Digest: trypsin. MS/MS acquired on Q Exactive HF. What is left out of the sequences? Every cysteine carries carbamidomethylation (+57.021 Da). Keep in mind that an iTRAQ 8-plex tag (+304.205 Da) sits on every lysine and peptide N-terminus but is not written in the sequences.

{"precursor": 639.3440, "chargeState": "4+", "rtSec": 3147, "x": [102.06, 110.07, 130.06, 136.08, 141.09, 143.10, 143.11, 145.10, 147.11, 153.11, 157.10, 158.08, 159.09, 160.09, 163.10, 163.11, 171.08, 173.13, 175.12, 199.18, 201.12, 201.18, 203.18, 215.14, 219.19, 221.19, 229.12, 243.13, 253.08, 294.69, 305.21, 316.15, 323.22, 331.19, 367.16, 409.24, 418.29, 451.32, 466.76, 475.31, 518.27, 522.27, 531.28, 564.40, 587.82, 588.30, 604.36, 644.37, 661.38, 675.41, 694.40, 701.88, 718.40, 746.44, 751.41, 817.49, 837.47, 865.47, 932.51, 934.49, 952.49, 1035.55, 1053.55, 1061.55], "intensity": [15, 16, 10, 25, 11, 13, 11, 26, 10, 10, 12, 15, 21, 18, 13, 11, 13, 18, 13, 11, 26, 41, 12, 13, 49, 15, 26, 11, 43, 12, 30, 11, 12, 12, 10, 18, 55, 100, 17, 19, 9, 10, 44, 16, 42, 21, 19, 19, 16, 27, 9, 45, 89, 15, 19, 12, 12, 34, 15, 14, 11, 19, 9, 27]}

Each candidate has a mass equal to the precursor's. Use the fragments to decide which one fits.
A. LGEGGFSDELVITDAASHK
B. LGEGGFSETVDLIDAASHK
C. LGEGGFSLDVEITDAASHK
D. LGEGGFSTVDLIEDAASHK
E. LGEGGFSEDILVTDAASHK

D, that is, LGEGGFSTVDLIEDAASHK. A count of matched b and y ions gives 15 for A, 15 for B, 15 for C, 22 for D and 15 for E.

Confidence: confident
Fragment annotation:
imm(E)	102.06
imm(H)	110.07
internal TV-28	173.13
internal TV	201.12
internal IE-28	215.14
internal DL	229.12
internal IE	243.13
y2(2+)	294.69
cleaved tag	305.21
internal TVD	316.15
y5(2+)	409.24
b1	418.29
y1	451.32
y6(2+)	466.76
b2	475.31
y7-18(2+)	522.27
y7(2+)	531.28
y8(2+)	587.82
b3	604.36
y9(2+)	644.37
b4	661.38
y3	675.41
y10(2+)	701.88
b5	718.40
y4	746.44
y11(2+)	751.41
y5	817.49
b6	865.47
y6	932.51
b7-18	934.49
b7	952.49
b8-18	1035.55
b8	1053.55
y7	1061.55